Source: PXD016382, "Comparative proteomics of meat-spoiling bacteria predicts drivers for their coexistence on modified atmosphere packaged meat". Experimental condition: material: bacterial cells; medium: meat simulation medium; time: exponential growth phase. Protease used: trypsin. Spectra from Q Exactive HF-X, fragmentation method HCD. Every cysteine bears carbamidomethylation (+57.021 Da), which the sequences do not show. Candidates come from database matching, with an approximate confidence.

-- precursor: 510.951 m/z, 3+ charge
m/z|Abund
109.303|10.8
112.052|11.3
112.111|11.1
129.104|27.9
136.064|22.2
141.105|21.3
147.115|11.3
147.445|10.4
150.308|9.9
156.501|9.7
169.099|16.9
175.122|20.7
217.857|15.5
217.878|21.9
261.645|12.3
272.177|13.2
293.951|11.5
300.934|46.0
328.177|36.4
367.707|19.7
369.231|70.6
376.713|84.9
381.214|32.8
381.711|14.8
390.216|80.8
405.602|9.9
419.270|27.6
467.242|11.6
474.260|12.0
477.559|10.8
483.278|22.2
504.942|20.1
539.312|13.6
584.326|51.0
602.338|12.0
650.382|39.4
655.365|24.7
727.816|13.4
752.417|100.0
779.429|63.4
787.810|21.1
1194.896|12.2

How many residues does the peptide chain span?
Length: 15 residues.

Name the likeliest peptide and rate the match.
GGGRPPKEPATNPPR
Posterior probability: 99%

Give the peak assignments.
175.12: y1+
272.18: y2+
369.23: y3+
483.28: y4+
584.33: y5+
655.37: y6+
752.42: y7+
376.71: y7++
602.34: y11++
328.18: b4+
261.65: b6++
650.38: b7+
779.43: b8+
390.22: b8++
474.26: b10++
367.71: y7-H2O++
381.21: b8-H2O++
381.71: b8-NH3++
504.94: p-H2O+++
141.11: PA-CO internal
169.10: PA internal

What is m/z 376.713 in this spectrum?
m/z 376.713 is y7++: the last 7 residues (PATNPPR), charge 2+.

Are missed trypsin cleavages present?
1 altogether: after K7.

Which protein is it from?
Serine protease (CKN69_02795, A0A2R8A4C0, Carnobacterium divergens), residues 66 to 80.